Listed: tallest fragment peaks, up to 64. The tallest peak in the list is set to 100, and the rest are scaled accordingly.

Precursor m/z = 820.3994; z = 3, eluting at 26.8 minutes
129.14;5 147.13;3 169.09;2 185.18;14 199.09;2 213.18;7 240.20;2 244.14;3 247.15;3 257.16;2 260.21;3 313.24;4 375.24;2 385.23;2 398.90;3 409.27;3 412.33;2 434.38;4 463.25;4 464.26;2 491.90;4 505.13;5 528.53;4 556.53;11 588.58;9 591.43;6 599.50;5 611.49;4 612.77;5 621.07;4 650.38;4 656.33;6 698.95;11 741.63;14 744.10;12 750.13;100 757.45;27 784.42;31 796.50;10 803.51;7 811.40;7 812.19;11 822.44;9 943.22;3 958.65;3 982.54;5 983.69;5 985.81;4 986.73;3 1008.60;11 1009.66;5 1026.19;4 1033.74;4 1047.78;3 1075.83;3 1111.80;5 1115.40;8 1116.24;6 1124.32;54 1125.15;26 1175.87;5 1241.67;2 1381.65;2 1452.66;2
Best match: LVPVERNAEPDEQDFEKSNSR
Reliability: 0.90
Not ruled out: nothing close
PTMs: none
Molecular formula: C103H163N31O39
Calculated monoisotopic mass: 2458.1724 Da
Precursor mass error: +1.6 ppm
Cleavages seen: 8 of 20
Source protein: Elongin-A (ELOA, Q14241)
Position in protein: 75-95
Organism: Homo sapiens
Precursor neutral mass: 2458.176 Da
Interpreted peaks:
463.25	y4
591.43	y5 +K
434.38	y7²⁺ +FE
982.54	y8 +D
491.90	y8²⁺
1026.19	y17²⁺
1075.83	y18²⁺ +V
1124.32	y19²⁺ +P
750.13	y19³⁺
213.18	b2 +LV
409.27	b4 +PV
1008.60	b9
244.14	y2-H2O
185.18	a2
744.10	y19-H2O³⁺ or y19-NH3³⁺
1115.40	y19-H2O²⁺ or y19-NH3²⁺
1009.66	b9 M+1

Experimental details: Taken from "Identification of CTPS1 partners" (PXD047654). The sample material stems from Homo sapiens. Sample conditions: strain: HEK293T; material: cells; extract: GFP-Trap immunoprecipitate, on-bead tryptic digest. Peptides were produced with trypsin as the protease. Fragmentation: HCD; instrument: Orbitrap Fusion. MS2 resolution: low (0.5 m/z tolerance).